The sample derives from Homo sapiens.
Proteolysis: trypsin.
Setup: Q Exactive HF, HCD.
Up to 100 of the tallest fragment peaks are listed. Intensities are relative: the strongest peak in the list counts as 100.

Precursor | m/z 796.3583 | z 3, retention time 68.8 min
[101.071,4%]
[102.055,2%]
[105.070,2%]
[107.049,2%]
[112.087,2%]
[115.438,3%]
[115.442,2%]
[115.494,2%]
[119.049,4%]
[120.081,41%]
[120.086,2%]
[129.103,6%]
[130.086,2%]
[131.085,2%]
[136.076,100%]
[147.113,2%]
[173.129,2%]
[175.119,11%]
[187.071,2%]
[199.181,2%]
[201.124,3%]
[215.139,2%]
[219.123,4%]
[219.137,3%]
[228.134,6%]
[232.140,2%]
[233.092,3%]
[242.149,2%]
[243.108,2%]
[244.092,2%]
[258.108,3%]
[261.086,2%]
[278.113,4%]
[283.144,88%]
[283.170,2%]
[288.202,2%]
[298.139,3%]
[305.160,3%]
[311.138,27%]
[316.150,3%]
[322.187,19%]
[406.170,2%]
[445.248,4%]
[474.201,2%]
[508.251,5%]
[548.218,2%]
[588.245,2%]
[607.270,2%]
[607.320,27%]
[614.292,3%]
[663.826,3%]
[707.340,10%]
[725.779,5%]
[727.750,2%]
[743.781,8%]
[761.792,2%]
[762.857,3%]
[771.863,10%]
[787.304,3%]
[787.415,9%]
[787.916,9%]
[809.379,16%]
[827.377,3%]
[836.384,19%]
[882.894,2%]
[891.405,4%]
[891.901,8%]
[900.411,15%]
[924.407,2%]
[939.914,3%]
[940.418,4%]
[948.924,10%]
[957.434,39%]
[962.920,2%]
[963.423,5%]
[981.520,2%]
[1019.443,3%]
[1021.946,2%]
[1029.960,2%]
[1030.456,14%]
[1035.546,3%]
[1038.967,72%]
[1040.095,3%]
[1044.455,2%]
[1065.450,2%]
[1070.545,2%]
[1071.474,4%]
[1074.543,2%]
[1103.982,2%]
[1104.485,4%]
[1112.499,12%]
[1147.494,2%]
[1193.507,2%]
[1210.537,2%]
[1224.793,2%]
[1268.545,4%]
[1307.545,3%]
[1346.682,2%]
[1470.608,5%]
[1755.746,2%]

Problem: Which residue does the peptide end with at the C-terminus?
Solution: Arginine, R.

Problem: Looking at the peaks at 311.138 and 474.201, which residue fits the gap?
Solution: The residue matching the gap of 163.063 is tyrosine (Y), residue mass 163.063.

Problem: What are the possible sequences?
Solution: YFYNQEESVRFDSDVGEFR
Conf.: 0.99

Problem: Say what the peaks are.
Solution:
175.119,y1+
322.187,y2+
508.251,y4+
607.320,y5+
809.379,y7+
924.407,y8+
1071.474,y9+
614.292,y10++
663.826,y11++
707.340,y12++
771.863,y13++
836.384,y14++
900.411,y15++
957.434,y16++
1038.967,y17++
1112.499,y18++
311.138,b2+
474.201,b3+
588.245,b4+
940.418,b15++
305.160,y2-NH3+
762.857,y13-H2O++
827.377,y14-H2O++
891.405,y15-H2O++
891.901,y15-NH3++
948.924,y16-NH3++
1029.960,y17-H2O++
1030.456,y17-NH3++
1103.982,y18-NH3++
283.144,a2+
187.071,internal GE
243.108,internal NQ
258.108,internal QE
278.113,internal YN
298.139,internal ESV-H2O
316.150,internal ESV
406.170,internal YNQ
101.071,Imm-Q
102.055,Imm-E
112.087,Imm-R-NH3
120.081,Imm-F
136.076,Imm-Y
1104.485,y18-NH3++ 13C

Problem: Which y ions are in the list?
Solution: y1, y2, y4, y5, y7, y8, y9, y10, y11, y12, y13, y14, y15, y16, y17 and y18.

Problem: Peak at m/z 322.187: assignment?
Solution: The peak at m/z 322.187 is y2+: the last 2 residues (FR), charge 1+.

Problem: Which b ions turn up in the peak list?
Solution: b2, b3, b4 and b15.

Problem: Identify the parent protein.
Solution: HLA class II histocompatibility antigen, DRB1 beta chain (HLA-DRB1, P01911), residues 59 to 77.